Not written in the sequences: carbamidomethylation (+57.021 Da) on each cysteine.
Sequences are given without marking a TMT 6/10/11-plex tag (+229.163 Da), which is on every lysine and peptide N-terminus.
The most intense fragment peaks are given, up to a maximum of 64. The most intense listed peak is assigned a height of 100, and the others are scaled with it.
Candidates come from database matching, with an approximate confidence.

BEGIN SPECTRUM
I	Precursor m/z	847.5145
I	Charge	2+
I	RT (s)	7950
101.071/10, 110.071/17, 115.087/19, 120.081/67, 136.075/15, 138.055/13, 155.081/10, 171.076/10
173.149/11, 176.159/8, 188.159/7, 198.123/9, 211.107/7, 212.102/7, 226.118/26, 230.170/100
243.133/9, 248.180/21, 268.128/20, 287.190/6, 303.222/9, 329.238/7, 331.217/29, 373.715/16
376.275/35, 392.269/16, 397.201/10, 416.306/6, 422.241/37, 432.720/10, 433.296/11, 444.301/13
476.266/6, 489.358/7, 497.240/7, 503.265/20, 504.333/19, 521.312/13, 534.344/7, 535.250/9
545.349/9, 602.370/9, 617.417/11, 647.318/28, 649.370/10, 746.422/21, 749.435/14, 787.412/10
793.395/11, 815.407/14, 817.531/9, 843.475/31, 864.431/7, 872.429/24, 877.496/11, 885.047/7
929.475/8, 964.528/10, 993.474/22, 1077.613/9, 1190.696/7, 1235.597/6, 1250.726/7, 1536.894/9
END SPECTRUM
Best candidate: TITGFQSLIQK
ID confidence: 99%
Modified residues: only the fixed ones; Theoretical neutral mass: 1693.0180 Da; Error: -2.1 ppm; Matched intensity: 39%; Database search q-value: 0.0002; Source protein: Myotubularin-related protein 10 (Mtmr10, Q7TPM9); Species: Mus musculus
Fragment annotation:
Q immonium	101.071
F immonium	120.081
whole tag	230.170
a1	303.222
b1	331.217
y1	376.275
a2	416.306
b2	444.301
y2	504.333
b3	545.349
b4	602.370
y3	617.417
b5	749.435
y5	817.531
b6	877.496
b7	964.528
b8	1077.613
b9	1190.696
y9	1250.726

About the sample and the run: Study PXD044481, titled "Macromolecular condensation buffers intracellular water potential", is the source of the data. The sample was prepared from Mus musculus. Lysis in urea, Lys-C/trypsin digestion, TMT10plex labelling, pooled, basic pH reverse-phase fractionation into 18 fractions, nanoLC-MS/MS on Q Exactive Plus, data-dependent acquisition. Sample conditions: material: primary lung fibroblasts; tmt channels: control, hypoosmotic, hyperosmotic, low temperature, high temperature (duplicates) mixed in one run. Digestion of the proteins employed trypsin. The spectra were recorded with HCD fragmentation.